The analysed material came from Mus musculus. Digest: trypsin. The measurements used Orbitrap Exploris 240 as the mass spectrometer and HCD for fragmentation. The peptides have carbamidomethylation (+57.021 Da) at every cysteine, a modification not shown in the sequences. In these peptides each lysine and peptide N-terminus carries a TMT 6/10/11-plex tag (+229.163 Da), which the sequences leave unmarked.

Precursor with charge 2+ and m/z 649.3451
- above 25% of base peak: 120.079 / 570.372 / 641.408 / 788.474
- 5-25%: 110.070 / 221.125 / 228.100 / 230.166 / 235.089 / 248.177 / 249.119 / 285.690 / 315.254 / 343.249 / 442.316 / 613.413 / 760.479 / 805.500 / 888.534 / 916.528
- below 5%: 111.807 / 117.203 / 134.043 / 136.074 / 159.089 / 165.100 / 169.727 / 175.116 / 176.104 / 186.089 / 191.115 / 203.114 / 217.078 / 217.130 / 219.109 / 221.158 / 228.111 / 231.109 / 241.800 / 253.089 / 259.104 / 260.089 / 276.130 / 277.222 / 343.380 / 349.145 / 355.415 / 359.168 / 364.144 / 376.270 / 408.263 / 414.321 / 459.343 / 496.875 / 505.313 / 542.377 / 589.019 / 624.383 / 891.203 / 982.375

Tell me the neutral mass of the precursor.
(m/z − 1.00728) × 2 = 1296.676 Da.

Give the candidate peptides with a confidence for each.
1. LVQAFQFTD: 99%

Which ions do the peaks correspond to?
y1: 134.043
y2: 235.089
b1: 343.249
b2: 442.316
b3: 570.372
b4: 641.408
b5: 788.474
b6: 916.528
y2-18: 217.078
y3-18: 364.144
b4-17: 624.383
a1: 315.254
a2: 414.321
a3: 542.377
a4: 613.413
a5: 760.479
a6: 888.534
int. AF-28: 191.115
int. AF: 219.109
int. FT-28: 221.125
int. FT-18: 231.109
int. FT: 249.119
int. FQ: 276.130
F immonium: 120.079
whole tag: 230.166

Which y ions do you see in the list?
y1 and y2.

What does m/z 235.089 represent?
Identity of m/z 235.089: y2 - the last 2 residues (TD), charge 1+.

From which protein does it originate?
Peroxiredoxin-1 (Prdx1, P35700), residues 159 to 167.